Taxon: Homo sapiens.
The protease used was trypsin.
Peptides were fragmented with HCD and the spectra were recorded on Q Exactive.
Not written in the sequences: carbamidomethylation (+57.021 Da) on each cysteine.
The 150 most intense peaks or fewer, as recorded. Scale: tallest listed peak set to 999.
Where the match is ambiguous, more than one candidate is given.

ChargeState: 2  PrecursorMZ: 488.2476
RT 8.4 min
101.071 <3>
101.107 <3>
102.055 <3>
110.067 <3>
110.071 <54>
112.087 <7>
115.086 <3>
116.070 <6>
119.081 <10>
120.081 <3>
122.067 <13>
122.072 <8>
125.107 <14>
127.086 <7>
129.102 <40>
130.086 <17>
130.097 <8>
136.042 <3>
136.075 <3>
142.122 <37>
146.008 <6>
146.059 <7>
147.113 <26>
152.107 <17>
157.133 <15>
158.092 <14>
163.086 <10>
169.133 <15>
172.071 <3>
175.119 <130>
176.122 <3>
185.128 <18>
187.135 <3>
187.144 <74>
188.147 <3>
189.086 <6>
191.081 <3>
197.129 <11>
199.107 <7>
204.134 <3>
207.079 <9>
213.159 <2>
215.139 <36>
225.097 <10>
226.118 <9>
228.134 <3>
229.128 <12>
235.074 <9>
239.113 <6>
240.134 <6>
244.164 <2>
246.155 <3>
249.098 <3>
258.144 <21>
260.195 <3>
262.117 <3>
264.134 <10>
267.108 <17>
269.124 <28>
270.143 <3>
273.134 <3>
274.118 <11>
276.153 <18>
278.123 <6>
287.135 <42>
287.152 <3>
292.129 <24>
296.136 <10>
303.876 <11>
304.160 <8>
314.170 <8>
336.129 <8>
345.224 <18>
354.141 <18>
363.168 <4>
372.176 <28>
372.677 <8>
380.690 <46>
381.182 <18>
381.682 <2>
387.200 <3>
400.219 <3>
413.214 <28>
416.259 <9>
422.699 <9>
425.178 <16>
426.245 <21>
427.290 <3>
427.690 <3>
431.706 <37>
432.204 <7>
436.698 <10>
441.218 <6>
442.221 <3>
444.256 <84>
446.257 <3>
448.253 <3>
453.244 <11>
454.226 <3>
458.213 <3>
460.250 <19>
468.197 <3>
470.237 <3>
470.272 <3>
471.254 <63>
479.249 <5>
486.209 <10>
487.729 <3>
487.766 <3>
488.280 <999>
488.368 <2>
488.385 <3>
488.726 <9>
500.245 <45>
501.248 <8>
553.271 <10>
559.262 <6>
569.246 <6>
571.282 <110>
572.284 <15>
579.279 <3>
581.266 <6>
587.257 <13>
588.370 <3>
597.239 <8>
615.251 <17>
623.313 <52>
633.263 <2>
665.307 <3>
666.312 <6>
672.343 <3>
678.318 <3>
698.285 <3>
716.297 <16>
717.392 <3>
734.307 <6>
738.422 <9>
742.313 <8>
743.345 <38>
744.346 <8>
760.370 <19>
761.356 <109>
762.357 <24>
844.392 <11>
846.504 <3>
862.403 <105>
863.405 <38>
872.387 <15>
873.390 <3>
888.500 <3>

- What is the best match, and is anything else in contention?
  LTW(kyn)ASHEK, probability 90%

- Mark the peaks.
  101.11 -> K immonium; 102.06 -> E immonium; 110.07 -> H immonium; 129.10 -> y1-H2O+; 130.09 -> y1-NH3+; 147.11 -> y1+; 187.14 -> a2+; 188.15 -> a2+ iso1; 197.13 -> b2-H2O+; 215.14 -> b2+; 225.10 -> int. SH; 239.11 -> int. HE-CO; 249.10 -> int. HE-H2O; 258.14 -> y2-H2O+; 262.12 -> int. W(kyn)A; 264.13 -> int. TW(kyn)-CO; 267.11 -> int. HE; 274.12 -> int. TW(kyn)-H2O; 276.15 -> y2+; 278.12 -> int. ASH-H2O; 292.13 -> int. TW(kyn); 296.14 -> int. ASH; 336.13 -> int. SHE-H2O; 354.14 -> int. SHE; 363.17 -> int. TW(kyn)A; 372.18 -> y6-H2O++; 372.68 -> y6-H2O++ iso1; 381.18 -> y6++; 381.68 -> y6++ iso1; 387.20 -> b3-H2O+; 413.21 -> y3+; 422.70 -> y7-H2O++; 425.18 -> int. ASHE; 431.71 -> y7++; 432.20 -> y7++ iso1; 486.21 -> int. W(kyn)ASH; 500.25 -> y4+; 501.25 -> y4+ iso1; 553.27 -> y5-H2O+; 571.28 -> y5+; 572.28 -> y5+ iso1; 743.35 -> y6-H2O+; 744.35 -> y6-H2O+ iso1; 761.36 -> y6+; 762.36 -> y6+ iso1; 844.39 -> y7-H2O+; 862.40 -> y7+; 863.41 -> y7+ iso1

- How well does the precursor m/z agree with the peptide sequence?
  Since the calculated m/z is 488.2483, the error works out to -1.5 ppm.

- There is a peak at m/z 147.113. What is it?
  The ion y1+ accounts for m/z 147.113: the last residue (K), charge 1+.